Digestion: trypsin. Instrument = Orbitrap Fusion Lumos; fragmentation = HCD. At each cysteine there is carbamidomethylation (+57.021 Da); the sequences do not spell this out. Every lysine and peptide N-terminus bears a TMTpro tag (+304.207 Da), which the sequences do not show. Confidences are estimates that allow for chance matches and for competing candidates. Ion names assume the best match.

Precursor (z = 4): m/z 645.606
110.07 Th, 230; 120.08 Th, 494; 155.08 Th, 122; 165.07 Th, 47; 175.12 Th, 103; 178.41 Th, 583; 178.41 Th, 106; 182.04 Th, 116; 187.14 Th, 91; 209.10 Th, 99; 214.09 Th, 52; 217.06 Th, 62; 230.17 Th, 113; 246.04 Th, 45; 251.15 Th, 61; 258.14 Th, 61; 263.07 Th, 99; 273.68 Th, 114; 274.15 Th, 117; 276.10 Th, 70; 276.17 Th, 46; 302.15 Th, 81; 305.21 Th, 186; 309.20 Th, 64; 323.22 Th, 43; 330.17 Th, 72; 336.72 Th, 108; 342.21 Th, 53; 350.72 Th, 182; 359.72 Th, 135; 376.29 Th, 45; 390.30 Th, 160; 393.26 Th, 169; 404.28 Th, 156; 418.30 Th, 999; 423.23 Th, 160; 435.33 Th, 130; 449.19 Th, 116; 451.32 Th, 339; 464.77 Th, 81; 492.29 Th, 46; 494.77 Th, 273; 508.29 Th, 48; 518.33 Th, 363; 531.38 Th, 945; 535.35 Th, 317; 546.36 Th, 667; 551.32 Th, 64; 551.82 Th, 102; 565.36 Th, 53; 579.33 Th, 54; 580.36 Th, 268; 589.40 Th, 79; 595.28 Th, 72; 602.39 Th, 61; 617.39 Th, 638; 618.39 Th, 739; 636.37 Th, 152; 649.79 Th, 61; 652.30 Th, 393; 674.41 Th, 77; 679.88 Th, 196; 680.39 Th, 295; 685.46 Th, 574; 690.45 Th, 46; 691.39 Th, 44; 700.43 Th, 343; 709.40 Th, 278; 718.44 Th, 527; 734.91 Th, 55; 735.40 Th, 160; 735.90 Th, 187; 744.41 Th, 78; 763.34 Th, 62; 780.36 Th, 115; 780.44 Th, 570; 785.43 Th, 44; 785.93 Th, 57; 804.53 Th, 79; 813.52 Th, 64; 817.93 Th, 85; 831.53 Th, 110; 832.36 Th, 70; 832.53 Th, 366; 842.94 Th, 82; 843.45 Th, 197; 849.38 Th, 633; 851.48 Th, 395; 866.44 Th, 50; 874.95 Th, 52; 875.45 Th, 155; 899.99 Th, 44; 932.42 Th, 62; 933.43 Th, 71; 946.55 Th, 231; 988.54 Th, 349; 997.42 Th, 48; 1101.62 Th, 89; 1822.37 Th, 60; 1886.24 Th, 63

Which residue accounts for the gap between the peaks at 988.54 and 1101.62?
A residue mass of 113.08, that of leucine or isoleucine (L/I), matches the observed gap of 113.08.

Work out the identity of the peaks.
451.32: y1
580.36: y2
709.40: y3
780.44: y4
851.48: y5
988.54: y6
494.77: y6++
1101.62: y7
551.32: y7++
636.37: y9++
679.88: y10++
874.95: y13++
418.30: b1
546.36: b2
617.39: b3
718.44: b4
831.53: b5
946.55: b6
691.39: y3-H2O
734.91: y11-H2O++
735.40: y11-NH3++
842.94: y13-CH4SO++
866.44: y13-NH3++
700.43: b4-H2O
813.52: b5-H2O
390.30: a1
589.40: a3
690.45: a4
258.14: int. SGI
330.17: int. TLD
110.07: immonium H
305.21: tag ion
680.39: y10++ iso1
735.90: y11-NH3++ iso1

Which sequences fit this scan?
LQATLDM(ox)QSGIIHAAEEK (confidence 99%)

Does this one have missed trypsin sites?
Count: 0.

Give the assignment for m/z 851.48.
m/z 851.48, ion y5, the last 5 residues (AAEEK), charge 1+.

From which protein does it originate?
26S proteasome non-ATPase regulatory subunit 11 (PSMD11, O00231), residues 206 to 223.